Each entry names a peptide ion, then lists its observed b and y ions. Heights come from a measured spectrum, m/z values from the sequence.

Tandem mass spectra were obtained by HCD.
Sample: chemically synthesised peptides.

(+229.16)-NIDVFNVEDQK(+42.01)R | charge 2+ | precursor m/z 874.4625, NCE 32
175.119 350 y1+
344.213 589 b1+
345.224 130 y2+
457.297 260 b2+
473.283 959 y3+
572.324 999 b3+
588.310 210 y4+
671.393 320 b4+
717.353 80 y5+
816.421 70 y6+
818.461 200 b5+
930.464 100 y7+
932.504 220 b6+
1031.572 120 b7+
1077.532 180 y8+
1160.615 100 b8+
1176.601 350 y9+
1275.642 200 b9+
1291.628 170 y10+
1403.700 50 b10+
1404.712 100 y11+
1573.806 30 b11+

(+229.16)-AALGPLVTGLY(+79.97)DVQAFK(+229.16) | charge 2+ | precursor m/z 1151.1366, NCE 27
301.207 220 b1+
372.244 509 b2+
376.276 619 y1+
485.328 999 b3+
523.344 410 y2+
542.350 639 b4+
594.381 270 y3+
722.440 290 y4+
752.487 280 b6+
821.508 410 y5+
851.555 869 b7+
908.976 110 y14++
936.535 80 y6+
952.603 450 b8+
965.518 150 y15++
1001.037 200 y16++
1009.624 120 b9+
1122.708 140 b10+
1179.565 140 y7+
1349.670 370 y9+
1450.718 519 y10+
1480.765 260 b12+
1549.786 160 y11+
1579.833 140 b13+
1707.892 130 b14+
1759.923 240 y13+
1778.929 150 b15+
1816.945 400 y14+
1925.998 130 b16+
1930.029 70 y15+

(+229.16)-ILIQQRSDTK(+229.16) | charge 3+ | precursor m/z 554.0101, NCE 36
343.254 444 b1+
376.276 666 y1+
456.338 555 b2+
477.323 777 y2+
491.324 222 b6++
569.422 444 b3+
592.350 999 y3+
602.846 111 y8++
659.388 555 y9++
679.382 444 y4+
697.481 222 b4+

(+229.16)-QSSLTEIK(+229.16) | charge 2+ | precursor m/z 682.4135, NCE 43
358.229 529 b1+
376.276 999 y1+
445.261 270 b2+
489.360 330 y2+
532.293 430 b3+
618.402 150 y3+
645.377 250 b4+
719.450 150 y4+
746.425 170 b5+
832.534 50 y5+
875.467 240 b6+
919.566 40 y6+
988.551 60 b7+
1006.598 90 y7+

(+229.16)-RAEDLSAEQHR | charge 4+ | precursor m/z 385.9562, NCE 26
156.593 90 y2++
175.119 330 y1+
193.639 30 b1++
220.622 60 y3++
285.143 50 y4++
293.679 70 b3++
312.178 430 y2+
351.193 699 b4++
364.178 60 y6++
407.735 360 b5++
440.236 390 y3+
451.251 999 b6++
486.769 929 b7++
551.291 649 b8++
569.279 180 y4+
615.320 110 b9++
640.316 50 y5+
727.348 50 y6+
901.494 60 b6+

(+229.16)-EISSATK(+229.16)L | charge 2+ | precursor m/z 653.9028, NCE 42
359.213 999 b1+
472.297 340 b2+
489.360 200 y2+
559.329 260 b3+
588.355 90 b7++
590.407 180 y3+
646.361 240 b4+
661.445 70 y4+
717.398 180 b5+
748.477 160 y5+
818.446 130 b6+
835.509 370 y6+
948.593 160 y7+

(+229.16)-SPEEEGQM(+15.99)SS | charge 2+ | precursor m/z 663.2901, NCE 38
106.050 20 y1+
193.082 130 y2+
317.202 509 b1+
340.117 140 y3+
543.298 609 b3+
672.340 999 b4+
801.383 729 b5+
858.404 450 b6+
986.463 569 b7+

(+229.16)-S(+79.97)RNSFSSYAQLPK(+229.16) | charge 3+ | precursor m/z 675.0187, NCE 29
237.168 140 y2++
293.710 10 y3++
376.276 120 y1+
473.328 999 y2+
494.726 30 b6++
538.242 10 b7++
586.413 130 y3+
619.774 40 b8++
655.292 130 b9++
714.471 80 y4+
719.322 220 b10++
775.864 90 b11++
785.508 50 y5+

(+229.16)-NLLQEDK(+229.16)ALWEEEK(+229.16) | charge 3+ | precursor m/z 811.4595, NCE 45
344.213 999 b1+
376.276 410 y1+
457.297 559 b2+
505.318 180 y2+
570.381 320 b3+
634.361 140 y3+
650.387 110 b7++
685.906 60 b8++
698.440 160 b4+
742.448 20 b9++
745.935 20 y8++
763.404 130 y4+
827.482 80 b5+
942.509 240 b6+
949.483 130 y5+
1062.567 50 y6+
1133.604 50 y7+
1299.767 30 b7+

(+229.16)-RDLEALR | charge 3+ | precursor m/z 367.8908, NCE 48
175.119 999 y1+
193.639 260 b1++
244.645 30 y4++
251.153 589 b2++
288.203 160 y2+
307.695 70 b3++
359.240 330 y3+
372.216 210 b4++
386.271 40 b1+
407.735 10 b5++
488.283 140 y4+
501.298 30 b2+
601.367 80 y5+
614.382 20 b3+
716.394 50 y6+
743.425 50 b4+

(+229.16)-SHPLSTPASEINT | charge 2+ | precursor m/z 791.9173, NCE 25
234.108 135 y2+
347.193 38 y3+
454.261 192 b2+
510.787 135 b8++
554.303 96 b9++
618.825 999 b10++
664.398 96 b4+
675.367 596 b11++
731.357 192 y7+
732.388 442 b12++
751.430 115 b5+
832.405 19 y8+
852.478 327 b6+
1020.568 77 b8+
1107.600 19 b9+
1129.573 38 y11+
1236.642 135 b10+
1349.726 96 b11+

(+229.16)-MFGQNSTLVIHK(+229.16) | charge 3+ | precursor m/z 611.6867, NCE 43
257.171 519 y2++
313.713 30 y3++
361.211 260 b1+
376.276 999 y1+
508.279 350 b2+
513.335 919 y2+
565.301 290 b3+
626.419 360 y3+
693.359 509 b4+
725.487 130 y4+
807.402 250 b5+
838.571 40 y5+
894.434 190 b6+
995.482 240 b7+
1108.566 90 b8+

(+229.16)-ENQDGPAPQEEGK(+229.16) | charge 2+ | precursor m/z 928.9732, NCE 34
359.213 130 b1+
376.276 70 y1+
433.297 270 y2+
458.750 20 y6++
473.256 90 b2+
562.340 150 y3+
601.314 90 b3+
691.382 90 y4+
716.341 999 b4+
749.870 10 y12++
773.363 120 b5+
819.441 30 y5+
870.415 30 b6+
916.494 529 y6+
941.453 310 b7+
987.531 40 y7+
1084.584 90 y8+
1141.605 549 y9+
1166.564 40 b9+
1256.632 50 y10+
1295.607 30 b10+
1424.649 40 b11+
1498.734 30 y12+